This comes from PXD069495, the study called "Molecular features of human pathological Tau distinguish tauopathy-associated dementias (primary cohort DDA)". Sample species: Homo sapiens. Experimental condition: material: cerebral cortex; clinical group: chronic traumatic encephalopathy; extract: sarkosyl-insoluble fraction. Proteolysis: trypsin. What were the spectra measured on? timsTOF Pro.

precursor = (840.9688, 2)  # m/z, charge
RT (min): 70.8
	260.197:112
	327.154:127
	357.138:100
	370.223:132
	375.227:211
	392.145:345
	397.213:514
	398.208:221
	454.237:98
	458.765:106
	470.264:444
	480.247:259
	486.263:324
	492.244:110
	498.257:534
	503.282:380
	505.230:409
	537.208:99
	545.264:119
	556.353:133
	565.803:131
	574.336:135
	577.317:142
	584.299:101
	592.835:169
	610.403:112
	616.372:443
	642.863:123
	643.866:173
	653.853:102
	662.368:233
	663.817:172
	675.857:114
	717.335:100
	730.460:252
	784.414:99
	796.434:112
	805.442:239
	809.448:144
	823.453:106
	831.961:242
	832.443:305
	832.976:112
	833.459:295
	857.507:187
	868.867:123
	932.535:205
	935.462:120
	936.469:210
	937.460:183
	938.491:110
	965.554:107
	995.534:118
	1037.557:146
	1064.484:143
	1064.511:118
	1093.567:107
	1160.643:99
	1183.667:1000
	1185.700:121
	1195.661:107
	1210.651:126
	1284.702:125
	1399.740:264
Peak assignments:
- y2 +IK, 260.197
- y3 +D, 375.227
- y4 +Q, 503.282
- y5 +I, 616.372
- y7 +QL, 857.507
- y10 +PTQ, 1183.667
- y11 +T, 1284.702
- y11^2+, 642.863
- y12 +D, 1399.740
- y14^2+ +PI, 805.442
- b4, 397.213
- b5 +T, 498.257
- y4-NH3, 486.263
- y14-H2O^2+, 796.434
- b5-H2O, 480.247
- b11-H2O, 1160.643
- a5, 470.264
- prec-H2O^2+, 831.961
- prec-NH3^2+, 832.443
Top candidate: APIDTPTQQLIQDIK (0.99)
Molecular formula: C74H125N19O25
Theoretical neutral mass: 1679.9094 Da
Cleavages seen: 9 of 14
Organism: Homo sapiens
Observed mass: 1679.923 Da
Order not shown by the fragments: P2-I3, P6-Q8, Q9-L10, I14-K15
Probably co-isolated: FDEILEASDGIM[+15.9949]VAR, charge 2, m/z 841.41; its peaks: b3 392.145, b4 505.230, y6 662.368, y9 935.462, y10 1064.511